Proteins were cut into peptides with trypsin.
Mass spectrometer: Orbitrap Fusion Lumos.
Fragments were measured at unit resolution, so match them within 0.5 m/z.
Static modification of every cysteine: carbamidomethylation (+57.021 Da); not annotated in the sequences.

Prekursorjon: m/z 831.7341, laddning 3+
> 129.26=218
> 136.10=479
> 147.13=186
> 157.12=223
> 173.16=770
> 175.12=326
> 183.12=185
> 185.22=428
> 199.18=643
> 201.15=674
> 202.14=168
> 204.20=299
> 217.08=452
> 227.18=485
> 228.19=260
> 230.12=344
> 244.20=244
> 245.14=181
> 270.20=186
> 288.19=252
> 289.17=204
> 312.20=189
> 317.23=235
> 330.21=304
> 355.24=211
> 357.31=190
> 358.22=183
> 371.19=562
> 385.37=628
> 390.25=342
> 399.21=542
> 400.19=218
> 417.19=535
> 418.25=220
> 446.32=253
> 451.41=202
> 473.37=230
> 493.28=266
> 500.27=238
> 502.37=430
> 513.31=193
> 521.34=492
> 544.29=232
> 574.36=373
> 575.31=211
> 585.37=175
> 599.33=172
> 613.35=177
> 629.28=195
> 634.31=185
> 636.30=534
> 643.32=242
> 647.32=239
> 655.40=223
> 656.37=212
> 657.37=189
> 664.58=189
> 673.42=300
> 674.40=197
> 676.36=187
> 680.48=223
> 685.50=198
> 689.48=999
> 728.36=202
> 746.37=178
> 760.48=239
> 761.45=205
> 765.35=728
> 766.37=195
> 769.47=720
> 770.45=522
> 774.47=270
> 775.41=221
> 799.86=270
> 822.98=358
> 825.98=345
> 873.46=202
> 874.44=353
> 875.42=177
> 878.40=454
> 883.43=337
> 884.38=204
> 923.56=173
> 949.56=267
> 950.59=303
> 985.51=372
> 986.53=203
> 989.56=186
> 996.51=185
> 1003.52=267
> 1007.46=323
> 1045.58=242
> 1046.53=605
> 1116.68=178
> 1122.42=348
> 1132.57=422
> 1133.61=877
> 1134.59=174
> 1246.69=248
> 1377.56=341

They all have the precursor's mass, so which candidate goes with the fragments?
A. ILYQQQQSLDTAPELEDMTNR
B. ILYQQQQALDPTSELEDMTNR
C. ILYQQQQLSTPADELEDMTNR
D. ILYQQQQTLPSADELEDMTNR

Pick D, ILYQQQQTLPSADELEDMTNR. For the b and y ions, the match counts are 12 for A, 12 for B, 12 for C and 16 for D.

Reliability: 99%
Annotated peaks: 136.10 = imm. Y, 157.12 = y1-H2O, 175.12 = y1, 199.18 = a2, 227.18 = b2, 289.17 = y2, 390.25 = y3 or b3, 500.27 = b4-H2O, 521.34 = y4, 636.30 = y5, 680.48 = y12-H2O^2, 689.48 = y12^2, 765.35 = y6, 766.37 = y6 iso1, 774.47 = b6, 825.98 = precursor-H2O^3, 878.40 = y7, 985.51 = b8-H2O, 1003.52 = b8, 1007.46 = y8, 1116.68 = b9, 1122.42 = y9, 1377.56 = y12